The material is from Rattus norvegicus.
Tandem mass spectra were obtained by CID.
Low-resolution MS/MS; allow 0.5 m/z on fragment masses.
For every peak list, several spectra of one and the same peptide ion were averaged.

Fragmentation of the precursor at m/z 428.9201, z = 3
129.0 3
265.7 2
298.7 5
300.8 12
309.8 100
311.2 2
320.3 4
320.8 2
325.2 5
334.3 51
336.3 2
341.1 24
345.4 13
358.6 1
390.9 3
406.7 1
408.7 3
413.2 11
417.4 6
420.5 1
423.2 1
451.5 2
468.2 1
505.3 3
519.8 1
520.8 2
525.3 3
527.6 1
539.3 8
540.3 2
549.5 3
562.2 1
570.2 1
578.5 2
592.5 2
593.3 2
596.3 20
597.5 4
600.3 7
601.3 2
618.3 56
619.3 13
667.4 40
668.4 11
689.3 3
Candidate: KGPNAKALQVMK
Estimated confidence: firm
Next best: -
Modifications: none | Formula: C56H101N17O15S | Calculated monoisotopic mass: 1283.7384 Da | Intensity explained: 76% | Bond coverage: 3 of 11
Fragment assignments: y1-H2O 129.0; b6²⁺ 298.7; y5²⁺ 309.8; b7-H2O²⁺ 325.2; b7²⁺ 334.3; y6²⁺ 345.4; b8²⁺ 390.9; y4 505.3; b6 596.3; y5-H2O 600.3; y5-H2O isotope 601.3; y5 618.3; y5 isotope 619.3; b7 667.4; b7 isotope 668.4; y6 689.3